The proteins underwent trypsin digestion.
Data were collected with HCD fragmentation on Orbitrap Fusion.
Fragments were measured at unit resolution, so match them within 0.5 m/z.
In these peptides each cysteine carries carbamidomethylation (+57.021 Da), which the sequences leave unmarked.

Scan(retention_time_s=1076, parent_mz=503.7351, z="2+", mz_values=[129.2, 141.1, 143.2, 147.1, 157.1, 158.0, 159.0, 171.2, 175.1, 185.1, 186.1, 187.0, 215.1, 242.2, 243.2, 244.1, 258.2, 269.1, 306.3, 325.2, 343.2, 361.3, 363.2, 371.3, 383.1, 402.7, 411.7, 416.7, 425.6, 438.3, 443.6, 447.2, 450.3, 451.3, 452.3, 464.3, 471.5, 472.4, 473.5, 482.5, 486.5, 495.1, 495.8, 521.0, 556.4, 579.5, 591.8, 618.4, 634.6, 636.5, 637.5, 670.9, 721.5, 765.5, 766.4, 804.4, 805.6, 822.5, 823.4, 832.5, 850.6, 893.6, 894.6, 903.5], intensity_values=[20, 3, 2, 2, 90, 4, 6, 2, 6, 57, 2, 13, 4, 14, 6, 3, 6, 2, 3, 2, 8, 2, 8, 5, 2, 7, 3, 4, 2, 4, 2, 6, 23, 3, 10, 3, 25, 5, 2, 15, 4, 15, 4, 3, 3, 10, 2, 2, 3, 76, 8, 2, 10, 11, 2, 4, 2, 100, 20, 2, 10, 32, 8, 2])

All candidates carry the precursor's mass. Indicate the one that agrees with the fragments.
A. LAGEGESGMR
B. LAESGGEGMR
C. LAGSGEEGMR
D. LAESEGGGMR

Answer: A

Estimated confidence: 99%
Fragment assignments: y8 = 822.5; a2 or y1-H2O = 157.1; y6 = 636.5; b2 = 185.1; y9 = 893.6; y4 = 450.3; y8+i = 823.4; precursor-H2O(2+) = 495.1; b3 = 242.2; y7 = 765.5; y5 = 579.5; y3 = 363.2; y9+i = 894.6; y6+i = 637.5; a4 = 343.2; y1 = 175.1; b4 = 371.3; y4+i = 451.3; y2 = 306.3; b9 = 832.5; y7+i = 766.4; y6-H2O = 618.4